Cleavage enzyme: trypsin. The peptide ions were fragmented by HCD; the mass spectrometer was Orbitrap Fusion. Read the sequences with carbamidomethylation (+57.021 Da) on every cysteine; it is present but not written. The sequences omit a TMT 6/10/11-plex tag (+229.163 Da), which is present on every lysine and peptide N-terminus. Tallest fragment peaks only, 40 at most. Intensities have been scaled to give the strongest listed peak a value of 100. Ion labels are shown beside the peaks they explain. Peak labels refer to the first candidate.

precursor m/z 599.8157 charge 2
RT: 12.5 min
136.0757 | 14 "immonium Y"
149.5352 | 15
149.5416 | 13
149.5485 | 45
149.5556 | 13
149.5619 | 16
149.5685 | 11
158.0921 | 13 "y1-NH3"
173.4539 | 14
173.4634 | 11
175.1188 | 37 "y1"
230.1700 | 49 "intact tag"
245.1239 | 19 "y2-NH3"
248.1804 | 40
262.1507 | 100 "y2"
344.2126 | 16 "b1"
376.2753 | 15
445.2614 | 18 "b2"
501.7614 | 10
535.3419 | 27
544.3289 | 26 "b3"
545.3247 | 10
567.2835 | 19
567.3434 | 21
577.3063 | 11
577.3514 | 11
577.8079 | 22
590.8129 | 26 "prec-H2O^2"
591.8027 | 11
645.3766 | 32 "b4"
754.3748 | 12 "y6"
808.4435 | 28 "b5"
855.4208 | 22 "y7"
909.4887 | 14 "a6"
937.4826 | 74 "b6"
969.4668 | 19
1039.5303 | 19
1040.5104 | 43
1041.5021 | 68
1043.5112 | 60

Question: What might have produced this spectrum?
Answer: NTVTYESR
Probability: 99%